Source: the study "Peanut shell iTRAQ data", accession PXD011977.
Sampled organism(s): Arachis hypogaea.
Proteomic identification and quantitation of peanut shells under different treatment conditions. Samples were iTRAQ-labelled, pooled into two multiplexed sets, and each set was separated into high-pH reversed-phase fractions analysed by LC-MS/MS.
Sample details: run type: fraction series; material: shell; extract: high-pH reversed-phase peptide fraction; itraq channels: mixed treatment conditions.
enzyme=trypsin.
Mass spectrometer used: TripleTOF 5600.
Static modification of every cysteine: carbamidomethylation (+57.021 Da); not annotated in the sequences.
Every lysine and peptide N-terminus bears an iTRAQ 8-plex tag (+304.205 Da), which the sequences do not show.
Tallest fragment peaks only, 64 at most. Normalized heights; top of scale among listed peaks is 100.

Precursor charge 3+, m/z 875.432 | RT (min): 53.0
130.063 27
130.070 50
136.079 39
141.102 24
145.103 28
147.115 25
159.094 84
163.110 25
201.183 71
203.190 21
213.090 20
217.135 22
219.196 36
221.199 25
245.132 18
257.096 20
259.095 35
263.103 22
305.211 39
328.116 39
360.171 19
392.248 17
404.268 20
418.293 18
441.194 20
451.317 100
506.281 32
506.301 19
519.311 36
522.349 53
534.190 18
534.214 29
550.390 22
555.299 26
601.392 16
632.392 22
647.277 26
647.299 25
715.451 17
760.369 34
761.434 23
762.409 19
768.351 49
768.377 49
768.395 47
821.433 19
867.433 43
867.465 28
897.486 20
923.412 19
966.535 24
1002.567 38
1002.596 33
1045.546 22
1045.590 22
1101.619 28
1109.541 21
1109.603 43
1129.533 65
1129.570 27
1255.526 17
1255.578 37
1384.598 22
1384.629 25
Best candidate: SNFDVFDWSIPDDLM[+15.9949]AK - 99%
Modified residues: oxidation on M15
Chemical formula: C105[13C]14H178N26[15N]2O36S
Monoisotopic mass: 2623.3090 Da
Measured neutral mass: 2623.274 Da
Peak identities: immonium W 159.094 | tag ion 305.211 | b1 392.248 | internal IPDD 441.194 | y1 451.317 | b2 506.281 | y2 522.349 | y7^2 555.299 | b4 768.377 | b5 867.465 | y5 897.486 | y7 1109.603 | b7 1129.533 | b9-18 1384.629